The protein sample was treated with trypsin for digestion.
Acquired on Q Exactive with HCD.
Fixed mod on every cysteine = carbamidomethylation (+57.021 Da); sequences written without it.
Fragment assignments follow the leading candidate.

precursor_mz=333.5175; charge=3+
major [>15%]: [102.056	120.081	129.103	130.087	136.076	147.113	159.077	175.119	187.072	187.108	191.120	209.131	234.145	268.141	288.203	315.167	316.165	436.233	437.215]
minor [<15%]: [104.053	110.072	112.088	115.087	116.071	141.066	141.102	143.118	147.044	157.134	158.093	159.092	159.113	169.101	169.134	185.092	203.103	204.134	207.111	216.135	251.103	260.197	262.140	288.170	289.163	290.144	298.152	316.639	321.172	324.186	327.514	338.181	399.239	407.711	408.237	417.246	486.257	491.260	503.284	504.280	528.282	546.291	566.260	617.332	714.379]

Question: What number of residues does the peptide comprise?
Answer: 8 amino acid residues.

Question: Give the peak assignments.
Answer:
* 175.119 = y(1) +R
* 288.203 = y(2) +L
* 417.246 = y(3) +E
* 546.291 = y(4) +E
* 617.332 = y(5) +A
* 714.379 = y(6) +P
* 158.093 = y(1)-NH3
* 399.239 = y(3)-H2O
* 528.282 = y(4)-H2O
* 268.141 = b(2)-NH3
* 436.233 = b(4)-NH3
* 327.514 = precursor-H2O^3
* 102.056 = E immonium
* 112.088 = R-NH3 immonium

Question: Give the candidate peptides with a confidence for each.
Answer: QRPAEELR, confident

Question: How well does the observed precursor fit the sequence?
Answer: The m/z should be 333.5174 in theory, so the error is +0.2 ppm.